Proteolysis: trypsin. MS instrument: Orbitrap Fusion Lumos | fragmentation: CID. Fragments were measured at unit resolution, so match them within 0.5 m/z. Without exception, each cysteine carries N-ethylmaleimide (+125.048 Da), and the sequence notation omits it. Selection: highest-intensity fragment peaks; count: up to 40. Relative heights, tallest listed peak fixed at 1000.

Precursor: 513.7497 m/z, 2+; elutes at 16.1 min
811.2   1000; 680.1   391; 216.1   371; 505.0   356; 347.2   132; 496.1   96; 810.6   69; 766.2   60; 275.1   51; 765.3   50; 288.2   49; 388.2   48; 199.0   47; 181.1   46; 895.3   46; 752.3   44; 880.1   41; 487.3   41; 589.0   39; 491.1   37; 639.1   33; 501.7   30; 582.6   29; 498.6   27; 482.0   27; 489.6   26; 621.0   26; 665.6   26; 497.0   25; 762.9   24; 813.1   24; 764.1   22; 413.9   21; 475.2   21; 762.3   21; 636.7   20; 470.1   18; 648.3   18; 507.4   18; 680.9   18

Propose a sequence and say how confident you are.
SQMYEIGAK, secure

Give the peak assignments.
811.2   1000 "y7"; 680.1   391 "y6"; 216.1   371 "b2"; 505.0   356 "precursor-H2O++"; 347.2   132 "b3"; 496.1   96 "none"; 810.6   69 "none"; 766.2   60 "none"; 275.1   51 "y3"; 765.3   50 "none"; 288.2   49 "none"; 388.2   48 "y4"; 199.0   47 "b2-NH3"; 181.1   46 "none"; 895.3   46 "none"; 752.3   44 "b6"; 880.1   41 "b8"; 487.3   41 "none"; 589.0   39 "none"; 491.1   37 "none"; 639.1   33 "b5"; 501.7   30 "none"; 582.6   29 "none"; 498.6   27 "none"; 482.0   27 "none"; 489.6   26 "none"; 621.0   26 "none"; 665.6   26 "none"; 497.0   25 "none"; 762.9   24 "none"; 813.1   24 "none"; 764.1   22 "none"; 413.9   21 "none"; 475.2   21 "none"; 762.3   21 "none"; 636.7   20 "none"; 470.1   18 "none"; 648.3   18 "none"; 507.4   18 "none"; 680.9   18 "y6 isotope"

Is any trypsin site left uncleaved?
No site was missed.

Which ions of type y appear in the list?
y3, y4, y6 and y7.